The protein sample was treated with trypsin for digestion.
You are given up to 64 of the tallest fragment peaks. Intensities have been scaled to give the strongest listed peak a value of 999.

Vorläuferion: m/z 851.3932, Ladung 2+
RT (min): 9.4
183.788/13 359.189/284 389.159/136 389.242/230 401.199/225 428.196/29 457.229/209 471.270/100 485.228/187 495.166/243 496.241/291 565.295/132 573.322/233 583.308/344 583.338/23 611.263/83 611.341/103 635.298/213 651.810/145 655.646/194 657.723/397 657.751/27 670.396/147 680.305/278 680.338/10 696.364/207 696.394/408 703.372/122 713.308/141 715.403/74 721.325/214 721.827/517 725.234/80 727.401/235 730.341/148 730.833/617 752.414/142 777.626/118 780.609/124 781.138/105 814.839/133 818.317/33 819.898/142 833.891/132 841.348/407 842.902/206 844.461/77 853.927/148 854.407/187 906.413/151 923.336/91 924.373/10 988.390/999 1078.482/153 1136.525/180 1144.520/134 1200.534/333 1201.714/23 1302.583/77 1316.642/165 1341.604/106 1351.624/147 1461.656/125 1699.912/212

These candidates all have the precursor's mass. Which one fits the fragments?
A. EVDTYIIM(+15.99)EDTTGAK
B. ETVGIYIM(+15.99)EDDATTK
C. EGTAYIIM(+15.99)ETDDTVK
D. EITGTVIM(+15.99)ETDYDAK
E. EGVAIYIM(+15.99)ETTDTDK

D - EITGTVIM(+15.99)ETDYDAK. Looking at matched b and y ions, we get 1 for A, 0 for B, 1 for C, 7 for D and 1 for E.

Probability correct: 99%
Ion assignments: 359.189 -> int. TGTV; 401.199 -> b4; 495.166 -> int. TDYD; 496.241 -> y4; 583.308 -> b6-H2O; 611.263 -> y5; 696.394 -> b7-H2O; 721.325 -> y13-H2O 2+; 721.827 -> y13-NH3 2+; 730.341 -> y13 2+; 841.348 -> y7; 988.390 -> y8; 1200.534 -> y10; 1341.604 -> y12-NH3; 1351.624 -> b12-H2O